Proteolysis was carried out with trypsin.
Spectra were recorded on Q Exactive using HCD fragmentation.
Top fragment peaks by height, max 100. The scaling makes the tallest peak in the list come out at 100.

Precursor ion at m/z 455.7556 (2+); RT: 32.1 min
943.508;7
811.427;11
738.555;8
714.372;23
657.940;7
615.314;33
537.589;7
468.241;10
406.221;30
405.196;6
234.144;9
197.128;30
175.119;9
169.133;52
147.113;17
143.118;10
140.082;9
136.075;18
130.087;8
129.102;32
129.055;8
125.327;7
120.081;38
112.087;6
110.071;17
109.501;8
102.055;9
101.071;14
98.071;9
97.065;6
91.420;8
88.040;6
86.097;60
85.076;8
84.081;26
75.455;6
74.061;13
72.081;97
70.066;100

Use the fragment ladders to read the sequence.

The precursor at m/z 455.7556, charge 2+, has a neutral mass of 909.497 Da.

y ladder, read from the C-terminal end, beginning with water plus a proton (19.018):
y1 147.113: +128.095 = K
y2 234.144: +87.031 = S
y4 468.241: +234.097 = a gap consistent with A + Y, or F + S, or H + P
y5 615.314: +147.073 = F
y6 714.372: +99.058 = V
y7 811.427: +97.055 = P
Last y ion to whole peptide (MH+): 99.08 = V

The steps fix VPVF[234.097 Da]SK, where a mass stands for residues that they leave open.

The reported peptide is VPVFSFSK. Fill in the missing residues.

234.097 Da is SF, whose residues add up to 234.100.
The whole peptide comes to 909.496 Da, against 909.497 measured.

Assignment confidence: 0.99
Fragment ions: y1 = 147.113, y2 = 234.144, y4 = 468.241, y5 = 615.314, y6 = 714.372, y7 = 811.427, y7 2+ = 406.221, b2 = 197.128, y1-H2O = 129.102, y1-NH3 = 130.087, a2 = 169.133, immonium P = 70.066, immonium V = 72.081, immonium K-NH3 = 84.081, immonium F = 120.081